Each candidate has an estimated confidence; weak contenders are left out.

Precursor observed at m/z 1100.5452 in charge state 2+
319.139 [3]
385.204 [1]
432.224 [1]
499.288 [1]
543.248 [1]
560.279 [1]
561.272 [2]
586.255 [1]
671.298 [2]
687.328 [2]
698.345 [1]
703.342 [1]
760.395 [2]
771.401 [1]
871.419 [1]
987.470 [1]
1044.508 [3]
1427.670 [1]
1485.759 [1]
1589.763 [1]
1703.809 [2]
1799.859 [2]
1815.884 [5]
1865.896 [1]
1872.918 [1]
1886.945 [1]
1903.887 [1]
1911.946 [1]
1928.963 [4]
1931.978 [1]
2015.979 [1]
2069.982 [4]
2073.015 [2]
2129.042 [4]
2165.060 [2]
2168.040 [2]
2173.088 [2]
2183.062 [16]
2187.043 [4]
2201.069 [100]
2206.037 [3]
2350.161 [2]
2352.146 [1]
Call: AEKVSVDAGRGGGESLQEASPR - possible, 60%; or QADELLEKIESM(+15.99)VHQNGNK isolated at M+1 - unlikely, 5%; or something unlisted - unlikely, 35%
Different peptides fit this precursor.
Annotation for the leading candidate:
y(6)	687.328
b(20)	1928.963
y(21)	2129.042

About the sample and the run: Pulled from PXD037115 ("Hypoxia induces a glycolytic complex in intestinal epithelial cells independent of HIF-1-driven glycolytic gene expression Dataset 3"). Species: Homo sapiens. Recorded for this sample: strain: Caco-2; material: cells. Protein cleavage by trypsin. Mass spectrometer used: Q Exactive. Peaks come from MaxQuant's processed lists, in which most multiply charged fragments are given as 1+.